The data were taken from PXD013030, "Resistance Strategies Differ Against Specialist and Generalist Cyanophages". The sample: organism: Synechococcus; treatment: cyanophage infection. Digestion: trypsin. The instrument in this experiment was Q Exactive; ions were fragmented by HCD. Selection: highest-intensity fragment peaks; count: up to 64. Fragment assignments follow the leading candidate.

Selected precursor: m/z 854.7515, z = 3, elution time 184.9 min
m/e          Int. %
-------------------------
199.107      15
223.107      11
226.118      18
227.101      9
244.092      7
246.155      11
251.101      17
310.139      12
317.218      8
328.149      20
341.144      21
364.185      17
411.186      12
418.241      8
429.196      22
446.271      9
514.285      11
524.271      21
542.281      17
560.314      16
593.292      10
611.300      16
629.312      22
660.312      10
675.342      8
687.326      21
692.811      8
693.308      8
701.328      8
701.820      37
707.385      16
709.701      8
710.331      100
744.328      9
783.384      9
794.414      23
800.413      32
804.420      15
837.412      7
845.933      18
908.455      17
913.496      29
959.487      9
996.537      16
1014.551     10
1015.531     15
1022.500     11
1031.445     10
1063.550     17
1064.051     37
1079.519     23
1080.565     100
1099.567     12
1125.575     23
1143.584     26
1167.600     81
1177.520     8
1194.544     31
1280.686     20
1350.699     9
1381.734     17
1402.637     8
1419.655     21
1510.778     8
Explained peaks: 246.155 = y2 +AR; 446.271 = y4 +SL; 560.314 = y5 +N; 707.385 = y6 +F; 794.414 = y7 +S; 908.455 = y8 +N; 1022.500 = y9 +N; 1079.519 = y10 +G; 1194.544 = y11 +D; 1419.655 = y13 +PQ; 710.331 = y13^2+; 687.326 = b6; 800.413 = b7 +L; 913.496 = b8 +L; 1014.551 = b9 +T; 1143.584 = b10 +E; 1177.520 = y11-NH3; 1402.637 = y13-NH3; 701.328 = y13-H2O^2+; 701.820 = y13-NH3^2+; 783.384 = b7-NH3; 996.537 = b9-H2O; 1125.575 = b10-H2O; 199.107 = internal EP-CO; 226.118 = internal PQ; 227.101 = internal EP; 244.092 = internal QD; 310.139 = internal TEP-H2O; 328.149 = internal TEP; 341.144 = internal PQD
Assignment: DSDLK(+57.02)ALLTEPQDGNNSFNSLAR (40%); (+57.02)-DSDLKALLTEPQDGNNSFNSLAR (10%); DSD(+57.02)LKALLTEPQDGNNSFNSLAR (10%); D(+57.02)SDLKALLTEPQDGNNSFNSLAR (5%)
The fragments leave the site open.
Measured neutral mass: 2561.233 Da